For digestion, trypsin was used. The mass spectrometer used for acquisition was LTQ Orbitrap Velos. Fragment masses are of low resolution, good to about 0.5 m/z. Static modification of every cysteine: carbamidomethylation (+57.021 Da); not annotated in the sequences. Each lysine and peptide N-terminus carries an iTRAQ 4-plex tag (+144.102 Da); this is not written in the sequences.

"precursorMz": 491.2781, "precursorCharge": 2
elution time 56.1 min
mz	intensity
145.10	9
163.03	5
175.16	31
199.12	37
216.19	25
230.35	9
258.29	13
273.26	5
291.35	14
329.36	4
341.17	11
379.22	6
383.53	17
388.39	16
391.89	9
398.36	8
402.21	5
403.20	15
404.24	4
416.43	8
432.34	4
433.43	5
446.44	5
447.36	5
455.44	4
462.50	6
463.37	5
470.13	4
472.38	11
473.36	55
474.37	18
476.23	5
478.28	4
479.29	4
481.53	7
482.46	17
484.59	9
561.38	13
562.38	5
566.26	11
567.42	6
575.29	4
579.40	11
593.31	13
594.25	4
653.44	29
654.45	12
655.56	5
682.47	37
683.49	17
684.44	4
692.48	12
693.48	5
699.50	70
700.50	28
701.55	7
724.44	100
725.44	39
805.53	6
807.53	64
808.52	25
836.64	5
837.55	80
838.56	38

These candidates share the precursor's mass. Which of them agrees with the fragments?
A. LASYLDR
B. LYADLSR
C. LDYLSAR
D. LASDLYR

A. b and y ions with a match: 11 for A, 5 for B, 5 for C and 8 for D.

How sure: almost certain
Peak labels: {"175.16": "y1", "230.35": "a1", "258.29": "b1", "273.26": "y2-NH3", "329.36": "b2", "388.39": "a3", "398.36": "b3-H2O", "403.20": "y3", "404.24": "y3 isotope", "416.43": "b3", "482.46": "parent-H2O²⁺", "561.38": "b4-H2O", "562.38": "b4-H2O isotope", "566.26": "y4", "579.40": "b4", "653.44": "y5", "654.45": "y5 isotope", "692.48": "b5", "693.48": "b5 isotope", "724.44": "y6", "725.44": "y6 isotope", "807.53": "b6", "808.52": "b6 isotope"}